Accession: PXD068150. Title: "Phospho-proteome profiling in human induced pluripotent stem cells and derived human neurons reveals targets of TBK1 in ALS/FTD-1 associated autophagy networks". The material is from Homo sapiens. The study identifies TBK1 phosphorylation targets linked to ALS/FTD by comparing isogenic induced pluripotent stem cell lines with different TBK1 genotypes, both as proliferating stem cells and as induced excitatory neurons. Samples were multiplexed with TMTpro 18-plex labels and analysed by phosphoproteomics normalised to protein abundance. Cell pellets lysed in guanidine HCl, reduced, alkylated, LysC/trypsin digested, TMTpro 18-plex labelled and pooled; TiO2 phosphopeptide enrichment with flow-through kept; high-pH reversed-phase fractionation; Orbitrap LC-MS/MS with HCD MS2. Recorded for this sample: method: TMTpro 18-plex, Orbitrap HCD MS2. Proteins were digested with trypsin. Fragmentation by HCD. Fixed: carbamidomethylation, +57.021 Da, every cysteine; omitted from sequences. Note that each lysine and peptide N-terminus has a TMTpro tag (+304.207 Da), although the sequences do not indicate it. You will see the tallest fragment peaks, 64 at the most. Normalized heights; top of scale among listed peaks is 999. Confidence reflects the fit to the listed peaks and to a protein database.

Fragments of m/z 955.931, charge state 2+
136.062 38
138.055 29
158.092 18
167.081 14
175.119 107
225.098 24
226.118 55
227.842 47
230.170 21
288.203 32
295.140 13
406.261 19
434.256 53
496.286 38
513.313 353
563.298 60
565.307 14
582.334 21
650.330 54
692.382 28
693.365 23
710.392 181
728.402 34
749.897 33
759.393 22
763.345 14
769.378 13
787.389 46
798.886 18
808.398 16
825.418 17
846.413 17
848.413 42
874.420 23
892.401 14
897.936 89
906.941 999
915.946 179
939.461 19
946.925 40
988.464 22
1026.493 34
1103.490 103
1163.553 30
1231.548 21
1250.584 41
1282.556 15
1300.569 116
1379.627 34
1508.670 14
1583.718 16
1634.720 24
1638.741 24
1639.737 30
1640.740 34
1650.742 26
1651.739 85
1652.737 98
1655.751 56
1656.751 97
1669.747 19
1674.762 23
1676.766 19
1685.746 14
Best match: EESHSNDQS(ph)PQIR
Conf.: 99%
Formula: C68[13C]7H121N22[15N]2O32P; Calculated monoisotopic mass: 1909.8492 Da; Matched intensity: 67%; Bond coverage: 11 of 12; Precursor neutral mass: 1909.847 Da; Order not fixed by the main ion series: P10-Q11
Peak assignments: 158.092 [y1-17], 175.119 [y1], 225.098 [internal SH], 226.118 [internal PQ], 288.203 [y2], 406.261 [a1], 434.256 [b1], 496.286 [y4-17], 513.313 [y4], 563.298 [b2], 582.334 [y5-98], 650.330 [b3], 710.392 [y6-98], 759.393 [a4], 763.345 [b11-98^2+], 769.378 [b4-18], 787.389 [b4], 825.418 [y7-98], 874.420 [b5], 906.941 [p-98^2+], 939.461 [y8-98], 946.925 [p-18^2+], 988.464 [b6], 1026.493 [y9-98], 1103.490 [b7], 1163.553 [y10-98], 1231.548 [b8], 1250.584 [y11-98], 1300.569 [b9-98], 1379.627 [y12-98]